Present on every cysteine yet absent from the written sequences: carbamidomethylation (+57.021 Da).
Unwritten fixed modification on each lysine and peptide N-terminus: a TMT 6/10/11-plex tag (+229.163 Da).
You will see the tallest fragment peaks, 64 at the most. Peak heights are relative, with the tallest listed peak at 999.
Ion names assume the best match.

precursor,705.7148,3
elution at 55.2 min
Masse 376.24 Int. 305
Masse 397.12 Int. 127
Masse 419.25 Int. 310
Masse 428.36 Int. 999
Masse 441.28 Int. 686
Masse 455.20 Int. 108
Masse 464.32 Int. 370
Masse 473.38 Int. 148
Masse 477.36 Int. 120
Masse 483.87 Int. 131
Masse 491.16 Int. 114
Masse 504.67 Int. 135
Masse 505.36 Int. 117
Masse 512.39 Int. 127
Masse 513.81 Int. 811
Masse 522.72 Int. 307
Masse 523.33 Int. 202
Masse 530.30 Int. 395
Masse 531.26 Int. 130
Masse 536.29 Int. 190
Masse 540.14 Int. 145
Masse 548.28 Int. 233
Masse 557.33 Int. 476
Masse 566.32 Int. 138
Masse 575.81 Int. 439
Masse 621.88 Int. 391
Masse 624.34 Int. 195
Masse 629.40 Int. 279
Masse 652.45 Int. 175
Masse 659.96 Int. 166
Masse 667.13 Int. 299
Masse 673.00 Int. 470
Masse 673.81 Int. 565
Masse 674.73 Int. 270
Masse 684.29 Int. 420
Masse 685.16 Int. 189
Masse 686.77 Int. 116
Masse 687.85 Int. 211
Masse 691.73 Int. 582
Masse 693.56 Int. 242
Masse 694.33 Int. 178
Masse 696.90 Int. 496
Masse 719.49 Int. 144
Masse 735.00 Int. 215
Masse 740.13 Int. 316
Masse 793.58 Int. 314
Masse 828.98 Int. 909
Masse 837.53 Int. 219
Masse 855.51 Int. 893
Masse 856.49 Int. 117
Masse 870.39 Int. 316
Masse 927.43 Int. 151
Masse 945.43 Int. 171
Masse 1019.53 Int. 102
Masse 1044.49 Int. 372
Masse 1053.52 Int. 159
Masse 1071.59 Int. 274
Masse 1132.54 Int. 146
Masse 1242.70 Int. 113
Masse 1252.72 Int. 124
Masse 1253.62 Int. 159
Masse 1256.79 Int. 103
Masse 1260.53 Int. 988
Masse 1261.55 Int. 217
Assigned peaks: no ion series assigned
Candidate sequences: unknown

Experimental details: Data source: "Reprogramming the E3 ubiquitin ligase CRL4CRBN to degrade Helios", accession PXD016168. Sample source (organism): Homo sapiens. Sample conditions: run type: fraction series; strain: Jurkat; material: cells; health: T-cell acute lymphoblastic leukemia cell line; time: 4 hours; tmt channels: vehicle (DMSO) x3, ALV1 1 µM, ALV2 1 µM; fraction: 2. The protease here was trypsin. For these measurements the instrument was Orbitrap Fusion Lumos and fragmentation was done by CID. Fragment m/z values are accurate only to about 0.5.